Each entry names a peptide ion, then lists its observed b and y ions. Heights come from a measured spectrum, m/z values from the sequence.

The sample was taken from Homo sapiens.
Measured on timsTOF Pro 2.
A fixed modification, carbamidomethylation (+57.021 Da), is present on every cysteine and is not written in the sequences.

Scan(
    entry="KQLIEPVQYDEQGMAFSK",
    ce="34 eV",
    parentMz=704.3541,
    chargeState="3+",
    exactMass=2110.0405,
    mz_array=[234.14, 355.22, 370.24, 381.21, 452.25, 483.33, 506.72, 550.31, 583.29, 612.37, 640.31, 652.28, 672.35, 709.42, 750.35, 764.89, 768.37, 808.49, 814.87, 897.41, 936.55, 1012.44, 1099.61, 1175.50, 1214.64, 1303.56, 1343.68],
    intensity_array=[3354, 5151, 2335, 5508, 5747, 3354, 5088, 3594, 539, 10000, 6108, 3474, 3113, 3413, 5269, 4370, 3054, 7246, 3474, 6587, 659, 7065, 1857, 3833, 2754, 3354, 3054],
    ann=["y2", "b6(2+)", "b3", "y3", "y4", "b4", "y9(2+)", "b9(2+)", "y5", "b5", "y6", "y11(2+)", "b11(2+)", "b6", "y13(2+)", "b13(2+)", "y7", "b7", "y14(2+)", "y8", "b8", "y9", "b9", "y10", "b10", "y11", "b11"]
)

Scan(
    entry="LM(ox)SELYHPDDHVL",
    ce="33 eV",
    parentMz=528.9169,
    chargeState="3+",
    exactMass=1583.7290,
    mz_array=[348.16, 348.17, 368.23, 477.20, 498.23, 554.77, 590.29, 598.28, 609.26, 662.81, 677.79, 695.34, 832.39, 890.41, 1108.54, 1237.58],
    intensity_array=[6064, 4180, 6475, 2213, 6230, 10000, 5903, 4426, 4426, 7461, 6064, 5737, 3032, 5083, 6558, 6475],
    ann=["b3", "y6(2+)", "y3", "b4", "y8(2+)", "y9(2+)", "b5", "y5", "b10(2+)", "y11(2+)", "b11(2+)", "y6", "y7", "b7", "y9", "y10"]
)

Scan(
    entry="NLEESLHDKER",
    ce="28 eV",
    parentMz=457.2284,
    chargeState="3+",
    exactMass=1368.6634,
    mz_array=[304.16, 399.22, 432.26, 442.73, 507.25, 547.28, 571.78, 628.32, 684.34, 686.34, 797.43, 884.46, 1013.50],
    intensity_array=[5962, 9448, 4404, 7705, 8809, 7339, 6147, 10000, 7612, 7705, 7065, 3394, 5322],
    ann=["y2", "y6(2+)", "y3", "y7(2+)", "y8(2+)", "y4", "y9(2+)", "y10(2+)", "y5", "b6", "y6", "y7", "y8"]
)

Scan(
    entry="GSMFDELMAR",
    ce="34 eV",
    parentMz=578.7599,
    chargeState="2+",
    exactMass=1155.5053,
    mz_array=[377.20, 490.28, 538.20, 619.32, 734.35, 780.32, 881.42, 1012.46],
    intensity_array=[3621, 3987, 2576, 4294, 10000, 3557, 6870, 4663],
    ann=["y3", "y4", "b5", "y5", "y6", "b7", "y7", "y8"]
)

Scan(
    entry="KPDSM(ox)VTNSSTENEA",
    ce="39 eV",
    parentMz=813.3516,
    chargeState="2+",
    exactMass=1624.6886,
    mz_array=[333.14, 341.18, 428.21, 462.18, 563.23, 575.25, 650.26, 674.32, 737.29, 775.37, 851.34, 889.41, 976.44, 1051.45, 1063.47, 1164.52, 1293.56, 1407.61],
    intensity_array=[6265, 4199, 10000, 3601, 733, 7534, 5864, 3533, 2467, 600, 4534, 2400, 4534, 4199, 6934, 3933, 3333, 3467],
    ann=["y3", "b3", "b4", "y4", "y5", "b5", "y6", "b6", "y7", "b7", "y8", "b8", "b9", "y10", "b10", "b11", "b12", "b13"]
)

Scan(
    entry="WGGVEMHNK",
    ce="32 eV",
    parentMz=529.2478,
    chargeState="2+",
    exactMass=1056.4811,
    mz_array=[261.16, 301.13, 398.21, 529.24, 529.26, 658.30, 757.37, 797.34, 814.39, 871.41],
    intensity_array=[4478, 6440, 5278, 6382, 4172, 2883, 4968, 3435, 5645, 10000],
    ann=["y2", "b3", "y3", "b5", "y4", "y5", "y6", "b7", "y7", "y8"]
)

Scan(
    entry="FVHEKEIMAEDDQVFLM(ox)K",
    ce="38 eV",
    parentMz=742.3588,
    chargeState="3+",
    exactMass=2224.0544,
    mz_array=[294.15, 384.20, 407.23, 442.24, 507.76, 513.25, 543.28, 554.30, 570.77, 607.80, 653.37, 665.31, 671.80, 722.82, 770.38, 781.43, 786.85, 836.39, 883.47, 896.45, 909.92, 989.97, 1011.48, 1014.51, 1085.54, 1140.52, 1211.56, 1214.59, 1329.61, 1342.60, 1455.69],
    intensity_array=[4775, 3481, 4128, 4578, 4478, 3979, 4827, 10000, 7515, 6367, 2786, 1393, 3931, 2239, 4031, 3135, 6221, 3730, 2438, 597, 3533, 3831, 3384, 1891, 1592, 2686, 1294, 2986, 1294, 2986, 2090],
    ann=["y2", "b3", "y3", "b7(2+)", "b8(2+)", "b4", "b9(2+)", "y4", "y9(2+)", "b10(2+)", "y5", "b11(2+)", "y11(2+)", "b12(2+)", "b6", "y6", "b13(2+)", "b14(2+)", "b7", "y7", "b15(2+)", "y16(2+)", "y8", "b8", "b9", "y9", "y10", "b10", "b11", "y11", "y12"]
)

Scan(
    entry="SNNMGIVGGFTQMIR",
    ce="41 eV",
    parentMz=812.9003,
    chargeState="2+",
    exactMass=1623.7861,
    mz_array=[316.13, 447.17, 504.19, 547.30, 617.27, 648.35, 716.34, 773.36, 795.42, 830.38, 852.44, 909.46, 1008.53, 1121.61, 1178.64, 1309.68, 1423.72],
    intensity_array=[5483, 4678, 4114, 6128, 7017, 4678, 2903, 5889, 5322, 2903, 6289, 5000, 8306, 10000, 5083, 4275, 5566],
    ann=["b3", "b4", "b5", "y4", "b6", "y5", "b7", "b8", "y6", "b9", "y7", "y8", "y9", "y10", "y11", "y12", "y13"]
)

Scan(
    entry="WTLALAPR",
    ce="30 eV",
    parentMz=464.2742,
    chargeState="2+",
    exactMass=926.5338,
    mz_array=[343.21, 456.29, 527.33, 585.34, 640.41, 741.46],
    intensity_array=[3882, 3376, 5063, 4092, 5908, 10000],
    ann=["y3", "y4", "y5", "b5", "y6", "y7"]
)

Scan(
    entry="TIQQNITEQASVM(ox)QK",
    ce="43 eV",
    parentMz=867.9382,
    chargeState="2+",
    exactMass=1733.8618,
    mz_array=[343.20, 471.26, 521.28, 585.30, 608.31, 679.34, 698.38, 807.40, 928.47, 936.45, 1037.49, 1150.58, 1214.60, 1264.62, 1392.68],
    intensity_array=[4431, 4546, 7612, 6138, 10000, 4431, 6021, 8638, 3635, 3181, 10000, 5229, 5000, 6250, 3069],
    ann=["b3", "b4", "y4", "b5", "y5", "y6", "b6", "y7", "b8", "y8", "y9", "y10", "b11", "y11", "y12"]
)

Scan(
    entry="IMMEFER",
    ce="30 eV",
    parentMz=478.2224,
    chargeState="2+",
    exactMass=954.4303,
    mz_array=[451.23, 505.21, 580.27, 652.28, 711.31, 842.35],
    intensity_array=[4800, 2314, 2485, 1886, 10000, 6172],
    ann=["y3", "b4", "y4", "b5", "y5", "y6"]
)

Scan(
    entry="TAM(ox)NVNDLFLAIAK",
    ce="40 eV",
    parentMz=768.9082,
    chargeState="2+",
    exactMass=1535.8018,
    mz_array=[320.13, 331.23, 402.27, 434.17, 515.36, 533.24, 662.42, 775.51, 875.39, 890.53, 1004.58, 1022.46, 1103.65, 1217.69, 1364.72],
    intensity_array=[9092, 7271, 10000, 4092, 6001, 5454, 3818, 3999, 5093, 3455, 6729, 4092, 3999, 909, 3091],
    ann=["b3", "y3", "y4", "b4", "y5", "b5", "y6", "y7", "b8", "y8", "y9", "b9", "y10", "y11", "y12"]
)

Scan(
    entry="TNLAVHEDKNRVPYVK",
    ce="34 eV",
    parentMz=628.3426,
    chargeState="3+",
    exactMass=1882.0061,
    mz_array=[329.18, 400.22, 502.31, 506.30, 559.82, 624.34, 636.35, 639.83, 689.37, 692.87, 742.40, 765.39, 777.92, 819.42, 834.47, 868.96, 875.51, 880.42, 891.49, 1003.60, 1118.63, 1247.67],
    intensity_array=[3940, 1949, 4280, 2119, 2627, 4534, 2585, 4153, 4407, 6357, 3008, 1653, 4365, 4111, 10000, 3135, 1780, 1780, 5464, 1229, 2203, 2881],
    ann=["b3", "b4", "y8(2+)", "y4", "y9(2+)", "y10(2+)", "b6", "b11(2+)", "b12(2+)", "y11(2+)", "y12(2+)", "b7", "y13(2+)", "b14(2+)", "y14(2+)", "b15(2+)", "y7", "b8", "y15(2+)", "y8", "y9", "y10"]
)

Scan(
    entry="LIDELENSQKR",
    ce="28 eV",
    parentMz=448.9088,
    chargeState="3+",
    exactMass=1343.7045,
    mz_array=[518.30, 559.78, 616.32, 632.35, 761.39, 874.47, 1118.54],
    intensity_array=[4304, 4666, 5879, 4424, 10000, 2727, 4971],
    ann=["y4", "y9(2+)", "y10(2+)", "y5", "y6", "y7", "y9"]
)